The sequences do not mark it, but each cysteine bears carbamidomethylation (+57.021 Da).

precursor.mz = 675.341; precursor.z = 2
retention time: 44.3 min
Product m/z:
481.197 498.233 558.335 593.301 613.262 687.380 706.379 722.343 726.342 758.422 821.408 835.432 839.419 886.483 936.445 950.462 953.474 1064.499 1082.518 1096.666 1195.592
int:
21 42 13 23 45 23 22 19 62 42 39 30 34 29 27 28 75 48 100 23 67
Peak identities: [(498.233, "y4+"), (613.262, "y5+"), (726.342, "y6+"), (839.419, "y7+"), (953.474, "y8+"), (1082.518, "y9+"), (1195.592, "y10+"), (481.197, "y4-NH3+"), (821.408, "y7-H2O+"), (936.445, "y8-NH3+"), (1064.499, "y9-H2O+"), (835.432, "b8-NH3+")]
Candidate sequences:
1. GPLENLLDHLDN [almost certain]
Modifications: none; Calculated mass: 1348.6623 Da; Share of listed intensity explained: 73%; Protein: Chlorophyll a-b binding protein 3, chloroplastic (LHCB3, Q9S7M0); Residues: 237-248; Precursor neutral mass: 1348.667 Da

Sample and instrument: The material is from Arabidopsis thaliana. Sample conditions: strain: Col-0; time: 2.5 weeks growth; medium: soil, 16 hour photoperiod. The peptides result from digestion with trypsin. Instrument: Q Exactive.